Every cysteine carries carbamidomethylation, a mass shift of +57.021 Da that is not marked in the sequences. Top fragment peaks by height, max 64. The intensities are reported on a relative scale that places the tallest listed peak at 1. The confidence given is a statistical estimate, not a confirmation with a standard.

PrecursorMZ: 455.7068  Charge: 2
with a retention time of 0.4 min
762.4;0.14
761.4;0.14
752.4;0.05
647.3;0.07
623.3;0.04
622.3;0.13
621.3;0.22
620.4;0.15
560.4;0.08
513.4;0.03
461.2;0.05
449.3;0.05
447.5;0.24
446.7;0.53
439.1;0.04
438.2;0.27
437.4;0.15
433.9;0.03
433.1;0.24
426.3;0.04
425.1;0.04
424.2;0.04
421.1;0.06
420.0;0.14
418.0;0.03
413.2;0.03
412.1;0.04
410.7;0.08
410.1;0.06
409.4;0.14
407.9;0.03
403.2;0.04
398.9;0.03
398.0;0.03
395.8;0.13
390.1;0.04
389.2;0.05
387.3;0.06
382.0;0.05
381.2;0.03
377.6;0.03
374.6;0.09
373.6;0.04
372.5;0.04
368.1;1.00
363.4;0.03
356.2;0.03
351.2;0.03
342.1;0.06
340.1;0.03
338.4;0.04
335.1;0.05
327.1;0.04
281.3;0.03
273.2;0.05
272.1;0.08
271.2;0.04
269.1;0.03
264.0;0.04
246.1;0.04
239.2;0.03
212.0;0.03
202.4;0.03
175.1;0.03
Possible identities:
- TGSRSASNM [98%]
Molecular formula: C33H59N13O15S; Monoisotopic mass: 909.3974 Da; Error: +1.8 ppm; Explained intensity: 15%; Backbone bonds with an ion: 4 of 8; Protein match: Alpha-2-macroglobulin (A2M, P01023); Position in protein: 1370-1378; Protein's organism: Homo sapiens; Measured neutral mass: 909.399 Da
Explained peaks:
prec-H2O++ 446.7
b8 761.4
b6 560.4
y7 752.4
y2 264.0
y3 351.2

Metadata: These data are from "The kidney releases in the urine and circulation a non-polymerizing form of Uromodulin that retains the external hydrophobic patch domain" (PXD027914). Sampled organism(s): Homo sapiens. Digestion was done with chymotrypsin. Fragmentation type: CID. MS2 resolution: low (0.5 m/z tolerance).